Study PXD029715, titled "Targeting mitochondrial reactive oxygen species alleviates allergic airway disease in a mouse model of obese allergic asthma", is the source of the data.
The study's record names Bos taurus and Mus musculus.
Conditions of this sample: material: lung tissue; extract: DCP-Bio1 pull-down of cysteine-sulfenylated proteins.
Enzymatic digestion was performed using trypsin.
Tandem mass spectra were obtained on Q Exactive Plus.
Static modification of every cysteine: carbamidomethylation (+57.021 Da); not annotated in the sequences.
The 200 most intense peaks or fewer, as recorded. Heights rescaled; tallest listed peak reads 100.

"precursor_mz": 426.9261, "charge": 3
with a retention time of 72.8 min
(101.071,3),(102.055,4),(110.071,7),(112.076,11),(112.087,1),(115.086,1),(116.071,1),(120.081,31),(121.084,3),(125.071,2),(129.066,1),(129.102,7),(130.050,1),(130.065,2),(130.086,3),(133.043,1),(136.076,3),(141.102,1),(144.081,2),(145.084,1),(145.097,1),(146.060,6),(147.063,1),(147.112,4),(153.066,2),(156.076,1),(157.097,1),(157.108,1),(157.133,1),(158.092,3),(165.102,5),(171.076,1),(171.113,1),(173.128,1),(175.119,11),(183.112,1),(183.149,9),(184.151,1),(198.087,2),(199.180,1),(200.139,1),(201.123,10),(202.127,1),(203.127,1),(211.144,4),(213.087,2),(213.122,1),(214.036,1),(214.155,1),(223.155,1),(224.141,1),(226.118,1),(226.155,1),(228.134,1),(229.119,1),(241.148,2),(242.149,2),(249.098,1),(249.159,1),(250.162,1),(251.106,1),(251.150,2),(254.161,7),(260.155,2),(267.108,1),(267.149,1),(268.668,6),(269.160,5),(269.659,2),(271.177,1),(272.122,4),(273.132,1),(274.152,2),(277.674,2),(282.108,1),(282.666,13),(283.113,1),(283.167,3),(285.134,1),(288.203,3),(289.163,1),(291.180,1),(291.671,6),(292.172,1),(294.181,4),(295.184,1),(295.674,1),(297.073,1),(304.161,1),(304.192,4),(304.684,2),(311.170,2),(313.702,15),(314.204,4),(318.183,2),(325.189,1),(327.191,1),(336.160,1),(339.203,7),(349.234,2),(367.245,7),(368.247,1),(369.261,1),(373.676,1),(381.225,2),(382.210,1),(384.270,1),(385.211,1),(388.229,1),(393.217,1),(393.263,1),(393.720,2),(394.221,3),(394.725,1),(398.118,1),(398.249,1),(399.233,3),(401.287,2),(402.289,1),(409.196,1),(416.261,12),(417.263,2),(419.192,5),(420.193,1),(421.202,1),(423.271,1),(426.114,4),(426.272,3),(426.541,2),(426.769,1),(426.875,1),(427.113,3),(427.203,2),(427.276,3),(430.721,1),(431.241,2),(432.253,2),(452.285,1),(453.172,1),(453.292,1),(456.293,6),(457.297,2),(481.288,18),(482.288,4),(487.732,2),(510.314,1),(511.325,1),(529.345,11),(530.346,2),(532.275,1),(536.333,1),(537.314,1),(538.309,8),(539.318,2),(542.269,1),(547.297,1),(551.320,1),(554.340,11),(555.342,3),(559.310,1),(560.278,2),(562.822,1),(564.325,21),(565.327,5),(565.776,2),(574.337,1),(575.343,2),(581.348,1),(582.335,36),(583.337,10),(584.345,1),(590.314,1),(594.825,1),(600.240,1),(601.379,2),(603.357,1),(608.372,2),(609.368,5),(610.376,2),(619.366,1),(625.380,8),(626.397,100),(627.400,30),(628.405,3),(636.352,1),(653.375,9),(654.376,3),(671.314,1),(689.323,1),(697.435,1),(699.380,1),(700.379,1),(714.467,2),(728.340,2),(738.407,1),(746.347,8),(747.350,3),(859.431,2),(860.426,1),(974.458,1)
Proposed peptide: RPLNTAPIQLR
Confidence: 99%
Modified residues: none | Elemental formula: C56H99N19O15 | Calculated mass: 1277.7568 Da | Mass error: -0.3 ppm | Explained intensity: 59% | Cleavages seen: 9 of 10 | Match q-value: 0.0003
Marked peaks: y5 at 626.397; b5 at 582.335; y5 iso1 at 627.400; b5-H2O at 564.325; b4 at 481.288; y5++ at 313.702; b5-H2O++ at 282.666; y3 at 416.261; y1 at 175.119; y4 at 529.345; a5 at 554.340; b5 iso1 at 583.337; b6 at 653.375; internal PL-CO at 183.149; a6 at 625.380; b2 at 254.161; internal PIQ at 339.203; b3 at 367.245; b5++ at 291.671; y5-NH3 at 609.368; b5-H2O iso1 at 565.327; y5++ iso1 at 314.204; b4 iso1 at 482.288; internal PL at 211.144; imm Q at 101.071; y5 iso2 at 628.405; y2 at 288.203; b5-H2O++ iso1 at 283.167; a5 iso1 at 555.342; y3-NH3 at 399.233; b6 iso1 at 654.376; y1-NH3 at 158.092; b8++ at 432.253; y3 iso1 at 417.263; y4 iso1 at 530.346; internal IQ at 242.149; y5-NH3 iso1 at 610.376; b6-H2O++ at 318.183; b3-H2O at 349.234; b4++ at 241.148; internal PIQL at 452.285; y6 at 697.435; imm R-NH3 at 112.087; b3 iso1 at 368.247; y3-H2O at 398.249; internal LN-CO at 200.139; b5++ iso1 at 292.172; b5 iso2 at 584.345; y1-H2O at 157.108; b6-NH3 at 636.352; a4 at 453.292; b6++ at 327.191; internal PLN at 325.189; internal PL-CO iso1 at 184.151; internal IQ-CO at 214.155; y2-NH3 at 271.177; internal LN at 228.134